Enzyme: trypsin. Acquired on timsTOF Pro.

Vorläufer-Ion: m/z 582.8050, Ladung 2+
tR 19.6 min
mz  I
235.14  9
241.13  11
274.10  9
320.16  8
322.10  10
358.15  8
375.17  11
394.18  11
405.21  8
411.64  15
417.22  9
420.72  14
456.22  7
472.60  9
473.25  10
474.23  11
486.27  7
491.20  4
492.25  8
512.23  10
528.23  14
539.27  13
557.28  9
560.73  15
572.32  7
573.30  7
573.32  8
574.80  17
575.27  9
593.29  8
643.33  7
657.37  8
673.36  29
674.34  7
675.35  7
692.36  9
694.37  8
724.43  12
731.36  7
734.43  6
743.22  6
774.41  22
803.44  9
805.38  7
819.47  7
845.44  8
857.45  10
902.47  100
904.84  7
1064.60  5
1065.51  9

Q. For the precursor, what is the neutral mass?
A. 1163.595 Da; that is (m/z − 1.00728) times 2.

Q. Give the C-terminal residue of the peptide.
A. Arginine [R].

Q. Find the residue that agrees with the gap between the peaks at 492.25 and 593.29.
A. The peaks are 101.04 apart, matching threonine (T) with residue mass 101.05.

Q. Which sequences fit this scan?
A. VYGATTVGPGSR
Estimated probability: 0.99
Other candidates: none

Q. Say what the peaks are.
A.
* 473.25 = y5
* 572.32 = y6 +V
* 673.36 = y7 +T
* 774.41 = y8 +T
* 845.44 = y9 +A
* 902.47 = y10 +G
* 320.16 = b3 +VYG
* 492.25 = b5 +AT
* 593.29 = b6 +T
* 692.36 = b7 +V
* 456.22 = y5-NH3
* 474.23 = b5-H2O
* 575.27 = b6-H2O
* 674.34 = b7-H2O
* 235.14 = a2

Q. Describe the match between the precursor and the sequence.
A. Calculated m/z 582.8040 implies an error of +1.7 ppm.

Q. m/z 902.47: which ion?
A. The ion y10 accounts for m/z 902.47: the last 10 residues (GATTVGPGSR), charge 1+.